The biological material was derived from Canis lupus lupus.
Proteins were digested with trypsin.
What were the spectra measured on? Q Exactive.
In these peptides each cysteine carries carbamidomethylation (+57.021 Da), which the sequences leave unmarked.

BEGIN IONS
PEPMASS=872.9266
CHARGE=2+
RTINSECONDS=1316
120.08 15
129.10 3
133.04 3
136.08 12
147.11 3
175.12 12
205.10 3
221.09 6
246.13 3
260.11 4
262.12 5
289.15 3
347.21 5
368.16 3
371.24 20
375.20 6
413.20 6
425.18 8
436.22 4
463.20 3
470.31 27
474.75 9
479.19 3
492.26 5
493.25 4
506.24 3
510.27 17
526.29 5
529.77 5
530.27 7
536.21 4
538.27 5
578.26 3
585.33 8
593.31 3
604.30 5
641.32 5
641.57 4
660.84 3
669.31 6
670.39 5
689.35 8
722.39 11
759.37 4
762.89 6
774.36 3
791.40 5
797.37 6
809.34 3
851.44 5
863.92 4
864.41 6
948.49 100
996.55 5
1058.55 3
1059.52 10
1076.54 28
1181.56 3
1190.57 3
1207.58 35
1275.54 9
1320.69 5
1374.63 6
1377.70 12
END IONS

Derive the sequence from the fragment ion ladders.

With m/z 872.9266 and charge 2+, the precursor has a neutral mass of 1743.839 Da.

y series, read from the C-terminus, starting from water plus a proton (19.018):
y1 175.12: +156.10 = R
y3 371.24: +196.12 = a gap that may be P + V (this step gives no order)
y4 470.31: +99.07 = V
y5 585.33: +115.02 = D
y6 722.39: +137.06 = H
y7 851.44: +129.05 = E
y8 948.49: +97.05 = P
y9 1076.54: +128.05 = Q
y10 1207.58: +131.04 = M
y12 1377.70: +170.12 = a gap that may be A + V, or G + L/I (this step gives no order)
Step from the final y ion to the whole peptide (MH+): 367.15 = an unassigned stretch

The b ladder begins at 1.007 (a proton) and is read from the N-terminus:
b2 221.09: +220.08 = a gap that may be G + Y (this step gives no order)
b3 368.16: +147.07 = F
b4 425.18: +57.02 = G
b5 538.27: +113.09 = L/I
b6 669.31: +131.04 = M
b7 797.37: +128.06 = Q
b ion 1275.54: +478.17 = an unassigned stretch

These singly charged ions give only part of the sequence: <gap 220.08>FGLMQPEHDV<gap 196.12>R. Any L could be I.

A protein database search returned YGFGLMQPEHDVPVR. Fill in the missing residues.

The gap of 220.08 is YG, calculated 220.085.
The gap of 196.12 is PV, calculated 196.121.
Whole peptide: calculated 1743.840 Da, measured 1743.839.

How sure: very high, 99%
Ion assignments: 175.12 -> y1, 371.24 -> y3, 470.31 -> y4, 585.33 -> y5, 722.39 -> y6, 851.44 -> y7, 948.49 -> y8, 474.75 -> y8++, 1076.54 -> y9, 1207.58 -> y10, 604.30 -> y10++, 1320.69 -> y11, 660.84 -> y11++, 1377.70 -> y12, 689.35 -> y12++, 762.89 -> y13++, 791.40 -> y14++, 221.09 -> b2, 368.16 -> b3, 425.18 -> b4, 538.27 -> b5, 669.31 -> b6, 797.37 -> b7, 1275.54 -> b11, 1374.63 -> b12, 1058.55 -> y9-H2O, 1059.52 -> y9-NH3, 529.77 -> y9-H2O++, 530.27 -> y9-NH3++, 1190.57 -> y10-NH3, 510.27 -> a5, 641.32 -> a6, 863.92 -> precursor-H2O++, 864.41 -> precursor-NH3++, 205.10 -> int(GF), 260.11 -> int(MQ), 262.12 -> int(GFG), 375.20 -> int(GFGL), 578.26 -> int(PEHDV), 120.08 -> imm(F), 136.08 -> imm(Y)